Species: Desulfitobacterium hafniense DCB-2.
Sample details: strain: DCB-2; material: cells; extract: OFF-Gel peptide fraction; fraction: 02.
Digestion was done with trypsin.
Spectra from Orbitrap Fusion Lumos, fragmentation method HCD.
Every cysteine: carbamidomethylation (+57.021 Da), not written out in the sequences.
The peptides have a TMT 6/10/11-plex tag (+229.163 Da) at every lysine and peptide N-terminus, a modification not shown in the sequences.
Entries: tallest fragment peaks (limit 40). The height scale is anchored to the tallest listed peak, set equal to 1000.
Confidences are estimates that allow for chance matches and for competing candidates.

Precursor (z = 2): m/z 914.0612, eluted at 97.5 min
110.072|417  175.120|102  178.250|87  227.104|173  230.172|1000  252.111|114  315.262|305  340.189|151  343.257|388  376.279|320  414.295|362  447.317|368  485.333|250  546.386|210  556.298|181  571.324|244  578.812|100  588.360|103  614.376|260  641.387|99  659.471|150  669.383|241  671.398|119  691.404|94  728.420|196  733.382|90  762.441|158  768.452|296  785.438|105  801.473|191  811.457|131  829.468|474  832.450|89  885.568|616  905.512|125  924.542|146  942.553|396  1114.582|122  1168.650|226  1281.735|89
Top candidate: IAAEGGTLPEIVAK (prob. 99%)
Modified residues: only the fixed ones
Molecular formula: C77[13C]8H145N17[15N]2O24
Monoisotopic mass: 1826.0919 Da
Matched intensity: 70%
Backbone bonds with an ion: 12 of 13
Species: Desulfitobacterium hafniense
Order not shown by the fragments: P9-E10
Annotation: 230.172 is tag ion, 885.568 is y6, 829.468 is b7, 942.553 is b8, 343.257 is b1, 447.317 is y2, 414.295 is b2, 376.279 is y1, 315.262 is a1, 614.376 is b4, 485.333 is b3, 1168.650 is b10, 546.386 is y3, 728.420 is b6, 801.473 is a7, 227.104 is internal-PE, 340.189 is internal-LPE, 659.471 is y4, 924.542 is b8-H2O, 811.457 is b7-H2O, 671.398 is b5, 1281.735 is b11